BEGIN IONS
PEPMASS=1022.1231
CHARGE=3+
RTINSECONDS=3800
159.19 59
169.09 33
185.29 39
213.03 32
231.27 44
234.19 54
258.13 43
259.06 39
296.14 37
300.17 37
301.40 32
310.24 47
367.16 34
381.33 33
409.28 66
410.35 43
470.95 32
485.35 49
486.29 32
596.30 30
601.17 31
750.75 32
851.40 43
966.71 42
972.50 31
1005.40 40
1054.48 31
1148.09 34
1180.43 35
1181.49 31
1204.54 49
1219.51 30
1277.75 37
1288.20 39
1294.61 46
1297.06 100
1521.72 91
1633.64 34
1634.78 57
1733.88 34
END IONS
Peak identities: none made
Putative peptide: none found

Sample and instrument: Species in the dataset: Homo sapiens and Human coronavirus OC43. Recorded for this sample: strain: HEK293; material: cells. The peptides come from proteins digested with trypsin. Instrument: Orbitrap Fusion Lumos, HCD. Low-resolution MS/MS; allow 0.5 m/z on fragment masses.